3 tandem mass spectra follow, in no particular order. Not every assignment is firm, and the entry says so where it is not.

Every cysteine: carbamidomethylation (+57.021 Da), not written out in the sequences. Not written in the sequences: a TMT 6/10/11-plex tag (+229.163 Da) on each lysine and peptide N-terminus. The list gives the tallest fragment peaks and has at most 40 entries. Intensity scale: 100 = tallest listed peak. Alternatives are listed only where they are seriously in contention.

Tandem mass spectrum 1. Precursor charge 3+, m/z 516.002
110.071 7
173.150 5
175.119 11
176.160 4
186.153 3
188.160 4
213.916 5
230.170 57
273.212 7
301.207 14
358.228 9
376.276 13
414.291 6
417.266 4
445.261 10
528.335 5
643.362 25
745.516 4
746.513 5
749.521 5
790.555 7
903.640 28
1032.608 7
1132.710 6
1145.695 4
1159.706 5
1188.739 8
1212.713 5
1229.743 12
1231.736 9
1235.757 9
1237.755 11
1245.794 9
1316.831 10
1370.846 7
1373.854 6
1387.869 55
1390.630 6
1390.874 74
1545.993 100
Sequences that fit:
1. ALNDLGKK, 99%
Ions assigned: 1545.99 parent+, 230.17 intact tag, 903.64 y4+, 643.36 b4+, 301.21 b1+, 376.28 y1+, 1245.79 y7+, 790.56 y3+, 273.21 a1+, 1132.71 y6+, 414.29 b2+, 528.34 b3+

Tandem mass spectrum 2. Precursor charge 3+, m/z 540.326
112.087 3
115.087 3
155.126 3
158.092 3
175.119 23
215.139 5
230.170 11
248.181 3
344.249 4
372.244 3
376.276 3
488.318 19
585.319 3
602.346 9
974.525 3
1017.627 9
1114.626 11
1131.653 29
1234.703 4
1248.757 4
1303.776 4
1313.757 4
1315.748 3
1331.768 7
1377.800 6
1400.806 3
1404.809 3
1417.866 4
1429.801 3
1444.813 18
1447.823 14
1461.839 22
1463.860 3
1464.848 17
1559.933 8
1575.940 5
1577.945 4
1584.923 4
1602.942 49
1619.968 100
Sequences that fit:
1. RTDKGDLSLR, 90%
Ions assigned: 1131.65 b6+, 175.12 y1+, 488.32 y4+, 230.17 intact tag, 1114.63 b6-NH3+, 602.35 b3+, 1017.63 y7+, 1331.77 b8+, 1313.76 b8-H2O+, 1303.78 a8+, 585.32 b3-NH3+, 158.09 y1-NH3+, 112.09 R-NH3 immonium

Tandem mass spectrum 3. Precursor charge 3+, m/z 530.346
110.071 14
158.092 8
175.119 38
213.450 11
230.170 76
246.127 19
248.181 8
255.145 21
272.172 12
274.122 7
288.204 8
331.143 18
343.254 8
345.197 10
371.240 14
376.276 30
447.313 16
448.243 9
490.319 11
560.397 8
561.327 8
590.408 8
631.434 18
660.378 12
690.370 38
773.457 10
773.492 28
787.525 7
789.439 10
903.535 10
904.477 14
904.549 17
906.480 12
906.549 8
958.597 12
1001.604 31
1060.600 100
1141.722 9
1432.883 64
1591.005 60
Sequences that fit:
1. KIEEIAAK, 55%
Ions assigned: 230.17 intact tag, 376.28 y1+, 631.43 y4+, 447.31 y2+, 958.60 b4+

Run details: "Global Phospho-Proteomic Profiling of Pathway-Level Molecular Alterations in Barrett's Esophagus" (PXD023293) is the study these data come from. Species: Homo sapiens. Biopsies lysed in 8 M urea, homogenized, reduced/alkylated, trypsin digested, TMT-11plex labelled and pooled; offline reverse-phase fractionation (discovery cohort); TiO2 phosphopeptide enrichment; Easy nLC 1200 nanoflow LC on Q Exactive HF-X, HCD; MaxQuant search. Proteins were digested with trypsin. The experiment used Q Exactive HF-X as its mass spectrometer. Note that fragments of known charge are reported as if singly charged.